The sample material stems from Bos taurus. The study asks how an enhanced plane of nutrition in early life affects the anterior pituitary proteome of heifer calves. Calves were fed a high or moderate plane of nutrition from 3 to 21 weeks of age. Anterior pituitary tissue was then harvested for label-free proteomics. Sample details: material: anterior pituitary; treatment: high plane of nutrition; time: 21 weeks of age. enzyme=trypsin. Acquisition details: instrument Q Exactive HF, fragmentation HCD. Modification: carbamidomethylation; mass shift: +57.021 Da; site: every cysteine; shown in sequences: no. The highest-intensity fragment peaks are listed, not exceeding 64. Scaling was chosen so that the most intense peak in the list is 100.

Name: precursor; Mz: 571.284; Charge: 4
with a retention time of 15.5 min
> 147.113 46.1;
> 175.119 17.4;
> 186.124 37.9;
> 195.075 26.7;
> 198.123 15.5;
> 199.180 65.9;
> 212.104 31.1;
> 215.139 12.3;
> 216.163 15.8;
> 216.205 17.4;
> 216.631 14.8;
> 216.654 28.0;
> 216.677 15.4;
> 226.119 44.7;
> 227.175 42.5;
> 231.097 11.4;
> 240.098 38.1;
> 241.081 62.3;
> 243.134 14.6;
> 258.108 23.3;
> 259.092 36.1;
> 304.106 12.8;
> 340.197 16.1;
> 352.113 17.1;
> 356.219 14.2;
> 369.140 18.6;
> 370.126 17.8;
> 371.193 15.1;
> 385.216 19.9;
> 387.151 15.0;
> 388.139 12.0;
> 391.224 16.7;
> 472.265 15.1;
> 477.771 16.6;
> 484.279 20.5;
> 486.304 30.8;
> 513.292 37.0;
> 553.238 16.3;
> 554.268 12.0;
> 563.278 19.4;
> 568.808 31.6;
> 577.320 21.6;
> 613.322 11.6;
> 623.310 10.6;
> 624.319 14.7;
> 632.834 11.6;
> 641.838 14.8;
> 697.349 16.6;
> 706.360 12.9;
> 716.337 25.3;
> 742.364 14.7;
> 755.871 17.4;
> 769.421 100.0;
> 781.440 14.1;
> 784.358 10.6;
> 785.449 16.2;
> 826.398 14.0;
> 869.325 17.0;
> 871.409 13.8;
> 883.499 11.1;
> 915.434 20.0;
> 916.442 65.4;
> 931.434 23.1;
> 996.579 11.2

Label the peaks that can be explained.
147.113 (y1) | 199.180 (a2) | 227.175 (b2) | 340.197 (internal-PNK) | 356.219 (b3) | 369.140 (internal-EQE-H2O) | 371.193 (internal-LEQ) | 385.216 (y7^2) | 387.151 (internal-EQE) | 477.771 (y9^2) | 484.279 (b4) | 486.304 (y4) | 513.292 (y10^2) | 568.808 (y11-NH3^2) | 577.320 (y11^2) | 613.322 (b5) | 632.834 (y12-H2O^2) | 641.838 (y12^2) | 697.349 (y13-H2O^2) | 706.360 (y13^2) | 742.364 (b6) | 769.421 (y7) | 826.398 (y15-H2O^2) | 871.409 (b7)

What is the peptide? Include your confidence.
ILEQEEEEEQAGKPGEPNKK
Chance of being right: 99%

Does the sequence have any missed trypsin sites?
1, located after K19.

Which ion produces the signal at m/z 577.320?
The peak at m/z 577.320 is the ion y11^2, which here means the last 11 residues (QAGKPGEPNKK), charge 2+.

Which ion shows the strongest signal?
You are looking at y7 at m/z 769.421, which corresponds to the last 7 residues (PGEPNKK), charge 1+.